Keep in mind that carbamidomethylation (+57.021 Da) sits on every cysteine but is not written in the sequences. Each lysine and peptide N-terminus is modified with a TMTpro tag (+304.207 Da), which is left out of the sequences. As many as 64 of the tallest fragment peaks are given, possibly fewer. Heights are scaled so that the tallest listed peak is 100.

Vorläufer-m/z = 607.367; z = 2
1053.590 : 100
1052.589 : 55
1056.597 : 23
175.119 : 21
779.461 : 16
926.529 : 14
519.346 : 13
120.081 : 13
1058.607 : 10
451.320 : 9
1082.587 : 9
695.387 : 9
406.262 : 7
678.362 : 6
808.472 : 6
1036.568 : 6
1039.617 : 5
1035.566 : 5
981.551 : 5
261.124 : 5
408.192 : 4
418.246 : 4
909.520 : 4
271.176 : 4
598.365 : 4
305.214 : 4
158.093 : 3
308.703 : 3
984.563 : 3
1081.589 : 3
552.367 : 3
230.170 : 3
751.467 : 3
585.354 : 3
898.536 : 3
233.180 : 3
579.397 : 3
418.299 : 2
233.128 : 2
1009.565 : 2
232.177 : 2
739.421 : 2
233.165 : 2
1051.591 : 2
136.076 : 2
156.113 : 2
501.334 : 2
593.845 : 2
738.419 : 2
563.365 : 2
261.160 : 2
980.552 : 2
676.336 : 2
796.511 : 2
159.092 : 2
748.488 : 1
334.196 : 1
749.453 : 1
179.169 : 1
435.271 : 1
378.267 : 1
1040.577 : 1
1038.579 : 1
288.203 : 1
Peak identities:
* 175.12 = y(1)
* 288.20 = y(2)
* 435.27 = y(3)
* 695.39 = y(5)
* 808.47 = y(6)
* 406.26 = b(1)
* 519.35 = b(2)
* 779.46 = b(4)
* 926.53 = b(5)
* 1039.62 = b(6)
* 158.09 = y(1)-NH3
* 271.18 = y(2)-NH3
* 418.25 = y(3)-NH3
* 678.36 = y(5)-NH3
* 501.33 = b(2)-H2O
* 378.27 = a(1)
* 751.47 = a(4)
* 898.54 = a(5)
* 598.37 = precursor-H2O 2+
* 408.19 = int(PYF)
* 120.08 = imm. F
* 136.08 = imm. Y
* 305.21 = whole tag
Rank 1: TLPYFIR (confidence 0.95)
Calculated monoisotopic mass: 1212.7191 Da
Backbone bonds with an ion: 5 of 6
Organism: Mus musculus

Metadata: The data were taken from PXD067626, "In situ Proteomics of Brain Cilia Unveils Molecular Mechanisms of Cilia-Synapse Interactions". Species: Mus musculus. The digestion used trypsin. Fragmentation by HCD.